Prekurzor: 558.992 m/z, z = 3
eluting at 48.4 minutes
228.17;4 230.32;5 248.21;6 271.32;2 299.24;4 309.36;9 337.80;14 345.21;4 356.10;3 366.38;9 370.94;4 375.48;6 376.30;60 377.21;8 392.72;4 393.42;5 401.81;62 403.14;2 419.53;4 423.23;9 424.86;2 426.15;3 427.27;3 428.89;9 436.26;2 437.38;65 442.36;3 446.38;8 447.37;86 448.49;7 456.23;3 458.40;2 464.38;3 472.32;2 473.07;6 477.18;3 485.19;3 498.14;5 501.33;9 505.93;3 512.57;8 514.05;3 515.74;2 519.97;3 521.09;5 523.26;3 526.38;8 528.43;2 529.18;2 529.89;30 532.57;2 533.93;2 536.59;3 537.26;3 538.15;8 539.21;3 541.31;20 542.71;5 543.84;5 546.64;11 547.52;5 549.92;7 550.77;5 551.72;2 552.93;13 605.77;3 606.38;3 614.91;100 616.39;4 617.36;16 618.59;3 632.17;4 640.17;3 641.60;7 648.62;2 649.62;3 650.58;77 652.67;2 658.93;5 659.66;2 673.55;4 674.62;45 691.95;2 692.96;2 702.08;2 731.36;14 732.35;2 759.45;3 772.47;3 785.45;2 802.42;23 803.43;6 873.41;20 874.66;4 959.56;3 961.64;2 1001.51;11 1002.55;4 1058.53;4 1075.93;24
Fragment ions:
* 376.30 = y1
* 447.37 = y2
* 617.36 = y3
* 309.36 = y3^2
* 674.62 = y4
* 337.80 = y4^2
* 731.36 = b5
* 366.38 = b5^2
* 401.81 = b6^2
* 873.41 = b7
* 1001.51 = b8
* 501.33 = b8^2
* 1058.53 = b9
* 529.89 = b9^2
* 614.91 = b10^2
* 650.58 = b11^2
* 437.38 = y6^2 or b7^2
* 802.42 = b6 or y5
* 552.93 = prec-18^3
* 377.21 = y1 13C
* 448.49 = y2 13C
* 732.35 = b5 13C
* 1002.55 = b8 13C
Top candidate: [TMT6plex]-AMEAVAAQGK[Acetyl]AK[TMT6plex]
Confidence: 99%
Not ruled out: none
Mods: a TMT 6/10/11-plex tag on the N-terminus, acetylation on K10 and a TMT 6/10/11-plex tag on K12; Chemical formula: C67[13C]8H129N17[15N]2O21S; Explained intensity: 67%; Bond coverage: 7 of 11; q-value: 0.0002; Order taken from the database: A1-V5

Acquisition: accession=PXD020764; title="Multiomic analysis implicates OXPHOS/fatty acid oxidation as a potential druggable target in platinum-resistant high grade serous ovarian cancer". Sample source (organism): Homo sapiens. Conditions of this sample: material: cells; health: high grade serous ovarian cancer; extract: acetyl-lysine peptide enrichment (acetylome); multiplexed conditions: cell line pairs (platinum-sensitive and resistant), carboplatin 8 h, 24 h or vehicle, plus bridge channel. Digest: trypsin. Instrument: Orbitrap Fusion; fragmentation: CID. Fragment masses are of low resolution, good to about 0.5 m/z.